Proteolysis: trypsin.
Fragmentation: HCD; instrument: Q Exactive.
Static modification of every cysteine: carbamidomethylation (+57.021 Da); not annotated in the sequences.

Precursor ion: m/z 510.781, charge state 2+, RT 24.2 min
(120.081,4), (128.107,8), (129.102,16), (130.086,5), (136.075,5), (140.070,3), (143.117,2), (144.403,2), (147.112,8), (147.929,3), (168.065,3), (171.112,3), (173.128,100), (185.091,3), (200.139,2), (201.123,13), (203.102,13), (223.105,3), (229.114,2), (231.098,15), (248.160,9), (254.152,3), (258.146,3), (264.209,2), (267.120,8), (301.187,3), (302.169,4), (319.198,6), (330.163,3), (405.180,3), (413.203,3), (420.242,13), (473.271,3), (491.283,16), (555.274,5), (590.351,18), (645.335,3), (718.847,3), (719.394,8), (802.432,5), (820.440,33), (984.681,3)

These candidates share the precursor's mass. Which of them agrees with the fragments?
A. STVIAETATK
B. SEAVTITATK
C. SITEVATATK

Choice C, SITEVATATK. The matched b and y ions number 4 for A, 4 for B and 10 for C.

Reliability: 99%
Peak labels: y1 (147.112), y2 (248.160), y3 (319.198), y4 (420.242), y5 (491.283), y6 (590.351), y7 (719.394), y8 (820.440), b2 (201.123), b3 (302.169), y1-H2O (129.102), y1-NH3 (130.086), y3-H2O (301.187), y5-H2O (473.271), y8-H2O (802.432), b4-H2O (413.203), a2 (173.128), internal VA-CO (143.117), internal VA (171.112), internal TE-CO (203.102), internal TE (231.098), internal TEV (330.163)